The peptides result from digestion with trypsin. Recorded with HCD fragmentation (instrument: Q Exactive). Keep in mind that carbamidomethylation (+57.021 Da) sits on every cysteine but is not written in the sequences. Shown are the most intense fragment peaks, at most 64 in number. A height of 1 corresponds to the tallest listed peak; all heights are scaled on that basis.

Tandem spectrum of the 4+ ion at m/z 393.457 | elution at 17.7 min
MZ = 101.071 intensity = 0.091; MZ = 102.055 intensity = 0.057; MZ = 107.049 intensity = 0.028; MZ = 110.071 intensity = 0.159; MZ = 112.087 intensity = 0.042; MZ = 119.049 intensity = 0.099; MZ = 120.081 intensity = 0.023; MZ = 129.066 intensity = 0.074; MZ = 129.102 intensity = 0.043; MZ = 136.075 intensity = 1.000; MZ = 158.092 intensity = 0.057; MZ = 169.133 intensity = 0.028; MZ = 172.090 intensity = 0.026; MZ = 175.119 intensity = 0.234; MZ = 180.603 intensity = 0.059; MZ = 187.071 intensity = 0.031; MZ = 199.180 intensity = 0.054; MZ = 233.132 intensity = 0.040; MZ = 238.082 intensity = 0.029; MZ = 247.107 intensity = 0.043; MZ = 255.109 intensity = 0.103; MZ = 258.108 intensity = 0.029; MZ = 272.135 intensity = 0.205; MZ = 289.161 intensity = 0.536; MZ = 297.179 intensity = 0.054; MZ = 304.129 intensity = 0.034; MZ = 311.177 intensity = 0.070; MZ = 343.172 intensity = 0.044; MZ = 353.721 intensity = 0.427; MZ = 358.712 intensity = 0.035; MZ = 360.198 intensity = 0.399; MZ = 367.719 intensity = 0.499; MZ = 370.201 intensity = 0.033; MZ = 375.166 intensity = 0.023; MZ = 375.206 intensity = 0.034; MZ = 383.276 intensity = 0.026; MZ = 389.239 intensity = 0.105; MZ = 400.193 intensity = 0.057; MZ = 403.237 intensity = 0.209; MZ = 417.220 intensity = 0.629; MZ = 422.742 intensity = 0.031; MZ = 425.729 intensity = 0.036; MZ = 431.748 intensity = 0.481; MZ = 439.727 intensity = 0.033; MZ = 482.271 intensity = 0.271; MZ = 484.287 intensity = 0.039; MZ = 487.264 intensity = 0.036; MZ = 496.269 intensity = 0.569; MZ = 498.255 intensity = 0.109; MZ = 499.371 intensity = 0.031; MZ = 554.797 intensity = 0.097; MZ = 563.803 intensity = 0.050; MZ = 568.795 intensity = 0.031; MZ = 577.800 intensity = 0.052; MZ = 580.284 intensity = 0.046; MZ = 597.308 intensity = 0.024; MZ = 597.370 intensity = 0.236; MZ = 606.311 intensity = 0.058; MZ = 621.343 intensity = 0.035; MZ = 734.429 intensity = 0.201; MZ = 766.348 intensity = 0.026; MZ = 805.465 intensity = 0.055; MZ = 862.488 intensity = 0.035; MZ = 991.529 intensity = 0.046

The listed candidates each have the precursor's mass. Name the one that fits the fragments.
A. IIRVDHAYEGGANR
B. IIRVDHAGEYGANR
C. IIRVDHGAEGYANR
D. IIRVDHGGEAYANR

B
Ion types: b and y; matched: 14 for A, 19 for B, 14 for C and 9 for D.

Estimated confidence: 0.99
Labelled peaks: 136.08 is imm. Y; 417.22 is y4; 496.27 is b9^2; 289.16 is y2; 367.72 is b6^2; 431.75 is b8^2; 360.20 is y3; 597.37 is b5; 175.12 is y1; 403.24 is b7^2; 272.14 is y2-17; 734.43 is b6; 110.07 is imm. H; 101.07 is AG-28 internal; 129.07 is AG internal; 180.60 is y3^2; 606.31 is b11^2; 102.06 is imm. E; 400.19 is y4-17; 158.09 is y1-17; 805.47 is b7; 199.18 is a2; 577.80 is b10^2; 580.28 is y5; 991.53 is b9; 343.17 is y3-17; 112.09 is imm. R-17; 484.29 is IRVD internal; 487.26 is b9-18^2; 358.71 is b6-18^2; 862.49 is b8; 422.74 is b8-18^2; 187.07 is GE internal; 568.80 is b10-18^2; 258.11 is AGE internal; 766.35 is y7; 172.09 is y3-17^2; 383.28 is b3; 597.31 is b11-18^2; 375.17 is y7-17^2